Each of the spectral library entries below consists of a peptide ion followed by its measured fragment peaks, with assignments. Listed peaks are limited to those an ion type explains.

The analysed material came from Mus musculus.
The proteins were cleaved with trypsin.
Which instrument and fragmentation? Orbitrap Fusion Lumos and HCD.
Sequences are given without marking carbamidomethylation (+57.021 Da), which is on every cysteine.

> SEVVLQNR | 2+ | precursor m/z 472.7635
728.444 884 (y6)
629.375 999 (y5)
612.351 34 (y5-17)
530.306 764 (y4)
513.281 41 (y4-17)
417.222 207 (y3)
415.218 51 (b4)
364.726 35 (y6^2)
316.151 288 (b3)
298.140 29 (b3-18)
289.162 73 (y2)
242.150 27 (int LQ)
217.083 769 (b2)
214.154 44 (int LQ-28)
199.144 52 (int VV)
189.088 397 (a2)
175.118 92 (y1)
171.149 87 (int VV-28)
Confidence in the match: 99%

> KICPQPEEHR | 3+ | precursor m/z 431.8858
778.355 133 (y6-17)
667.318 999 (y5)
627.330 125 (b5)
570.266 268 (y4)
441.218 301 (y3)
423.214 97 (y3-18)
402.218 347 (b3)
334.161 232 (y5^2)
312.178 284 (y2)
175.119 224 (y1)
110.071 221 (imm. H)
Confidence in the match: 99%